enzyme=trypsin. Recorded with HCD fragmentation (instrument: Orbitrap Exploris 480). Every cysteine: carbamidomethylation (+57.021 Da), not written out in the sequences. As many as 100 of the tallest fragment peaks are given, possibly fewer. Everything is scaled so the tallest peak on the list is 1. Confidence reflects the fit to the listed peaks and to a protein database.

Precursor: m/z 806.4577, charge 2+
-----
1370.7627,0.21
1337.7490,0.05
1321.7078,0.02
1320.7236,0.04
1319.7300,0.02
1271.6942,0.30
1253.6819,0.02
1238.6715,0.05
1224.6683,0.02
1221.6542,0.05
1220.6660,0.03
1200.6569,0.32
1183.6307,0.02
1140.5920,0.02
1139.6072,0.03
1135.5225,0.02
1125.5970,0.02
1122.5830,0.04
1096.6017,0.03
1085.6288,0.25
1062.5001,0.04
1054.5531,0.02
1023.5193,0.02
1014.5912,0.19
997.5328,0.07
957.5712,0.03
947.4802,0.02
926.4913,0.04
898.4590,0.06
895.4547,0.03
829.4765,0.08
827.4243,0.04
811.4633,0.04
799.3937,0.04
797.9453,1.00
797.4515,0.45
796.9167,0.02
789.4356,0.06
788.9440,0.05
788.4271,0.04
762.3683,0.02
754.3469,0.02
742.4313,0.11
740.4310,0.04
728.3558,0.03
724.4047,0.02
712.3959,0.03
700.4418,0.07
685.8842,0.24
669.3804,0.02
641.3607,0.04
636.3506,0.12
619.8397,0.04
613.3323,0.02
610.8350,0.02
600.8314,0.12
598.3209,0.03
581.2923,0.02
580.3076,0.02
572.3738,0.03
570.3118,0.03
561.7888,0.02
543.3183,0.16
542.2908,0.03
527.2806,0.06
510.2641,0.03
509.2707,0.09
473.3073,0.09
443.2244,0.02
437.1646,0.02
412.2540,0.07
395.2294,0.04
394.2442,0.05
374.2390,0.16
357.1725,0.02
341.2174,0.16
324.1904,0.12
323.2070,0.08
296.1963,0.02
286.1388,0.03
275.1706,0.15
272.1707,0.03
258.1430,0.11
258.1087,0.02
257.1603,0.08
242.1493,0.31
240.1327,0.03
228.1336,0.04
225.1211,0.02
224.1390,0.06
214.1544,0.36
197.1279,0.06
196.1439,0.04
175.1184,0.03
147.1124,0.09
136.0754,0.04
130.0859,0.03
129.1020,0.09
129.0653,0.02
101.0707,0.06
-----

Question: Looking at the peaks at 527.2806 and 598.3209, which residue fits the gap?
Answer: The observed gap, 71.0403, agrees with the residue mass of alanine (A), 71.0371.

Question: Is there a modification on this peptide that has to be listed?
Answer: No modification to report.

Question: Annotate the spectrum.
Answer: [(147.11, "y1"), (275.17, "y2"), (374.24, "y3"), (473.31, "y4"), (572.37, "y5"), (829.48, "y8"), (957.57, "y9"), (1014.59, "y10"), (1085.63, "y11"), (543.32, "y11++"), (527.28, "b5"), (598.32, "b6"), (1139.61, "b12"), (1238.67, "b13"), (619.84, "b13++"), (1337.75, "b14"), (669.38, "b14++"), (129.10, "y1-H2O"), (130.09, "y1-NH3"), (257.16, "y2-H2O"), (258.14, "y2-NH3"), (811.46, "y8-H2O"), (1253.68, "y13-NH3"), (225.12, "b2-H2O"), (324.19, "b3-H2O"), (395.23, "b4-H2O"), (509.27, "b5-H2O"), (580.31, "b6-H2O"), (581.29, "b6-NH3"), (895.45, "b9-NH3"), (1122.58, "b12-NH3"), (561.79, "b12-NH3++"), (1220.67, "b13-H2O"), (1221.65, "b13-NH3"), (610.84, "b13-H2O++"), (1319.73, "b14-H2O"), (1320.72, "b14-NH3"), (724.40, "b15-H2O++"), (797.45, "prec-H2O++"), (797.95, "prec-NH3++"), (129.07, "internal AG"), (228.13, "internal VQ"), (258.11, "internal EGA"), (101.07, "imm. Q")]

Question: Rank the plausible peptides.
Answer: EIVANAGKEGAVVVQK
ID confidence: 99%

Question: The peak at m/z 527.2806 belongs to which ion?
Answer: The peak at m/z 527.2806 is assigned to b5, which represents the first 5 residues (EIVAN), charge 1+.